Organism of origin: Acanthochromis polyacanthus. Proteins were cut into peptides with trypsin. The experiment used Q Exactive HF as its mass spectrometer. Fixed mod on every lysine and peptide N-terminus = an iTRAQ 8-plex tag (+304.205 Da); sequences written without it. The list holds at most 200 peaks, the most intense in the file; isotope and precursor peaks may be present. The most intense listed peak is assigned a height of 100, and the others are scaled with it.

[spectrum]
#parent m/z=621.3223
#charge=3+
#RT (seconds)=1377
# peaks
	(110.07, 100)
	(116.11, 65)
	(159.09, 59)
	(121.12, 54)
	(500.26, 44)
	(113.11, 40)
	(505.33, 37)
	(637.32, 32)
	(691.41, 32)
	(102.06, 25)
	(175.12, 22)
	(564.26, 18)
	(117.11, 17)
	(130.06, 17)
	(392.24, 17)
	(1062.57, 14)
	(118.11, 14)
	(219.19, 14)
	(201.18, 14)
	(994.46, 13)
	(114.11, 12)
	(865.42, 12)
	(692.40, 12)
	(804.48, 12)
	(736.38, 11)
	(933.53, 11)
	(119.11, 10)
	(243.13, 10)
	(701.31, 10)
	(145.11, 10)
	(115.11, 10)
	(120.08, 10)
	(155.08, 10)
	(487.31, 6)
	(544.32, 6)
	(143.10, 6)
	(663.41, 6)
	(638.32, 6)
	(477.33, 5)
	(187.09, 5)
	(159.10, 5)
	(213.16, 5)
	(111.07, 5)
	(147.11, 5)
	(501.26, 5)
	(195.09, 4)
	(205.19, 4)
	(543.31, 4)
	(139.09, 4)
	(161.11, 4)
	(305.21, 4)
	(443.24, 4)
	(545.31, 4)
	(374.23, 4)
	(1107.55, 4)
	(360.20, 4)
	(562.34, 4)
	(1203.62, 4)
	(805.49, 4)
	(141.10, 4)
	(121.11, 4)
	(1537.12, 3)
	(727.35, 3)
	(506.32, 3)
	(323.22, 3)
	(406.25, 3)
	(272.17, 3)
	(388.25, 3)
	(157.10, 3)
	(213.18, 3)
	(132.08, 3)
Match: SLWLEEVHGM[Oxidation]ANR
Assignment confidence: 99%
Molecular formula: C74[13C]7H128N23[15N]O24S | Precursor error: -0.5 ppm | Matched intensity: 81% | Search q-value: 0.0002 | Protein: Aspartate aminotransferase (A0A3Q1GDW7) | Location: 336-348 | Residues the ladder does not order: G9-M10, A11-N12
Labelled peaks: [(102.06, "Imm-E"), (110.07, "Imm-H"), (111.07, "Imm-H M+1"), (113.11, "reporter ion"), (114.11, "reporter ion"), (115.11, "reporter ion"), (116.11, "reporter ion"), (117.11, "reporter ion"), (118.11, "reporter ion"), (119.11, "reporter ion"), (121.11, "reporter ion"), (121.12, "reporter ion"), (159.09, "Imm-W"), (175.12, "y_1"), (195.09, "internal HG"), (243.13, "internal LE"), (360.20, "y_3"), (392.24, "b_1"), (443.24, "y_4-CH4SO"), (477.33, "a_2"), (487.31, "b_2-H2O"), (500.26, "y_5-CH4SO"), (501.26, "y_5-CH4SO M+1"), (505.33, "b_2"), (564.26, "y_5"), (637.32, "y_6-CH4SO"), (638.32, "y_6-CH4SO M+1"), (663.41, "a_3"), (691.41, "b_3"), (701.31, "y_6"), (727.35, "y_12-NH3++"), (736.38, "y_7-CH4SO"), (804.48, "b_4"), (805.49, "b_4 M+1"), (865.42, "y_8-CH4SO"), (933.53, "b_5"), (994.46, "y_9-CH4SO"), (1062.57, "b_6"), (1107.55, "y_10-CH4SO")]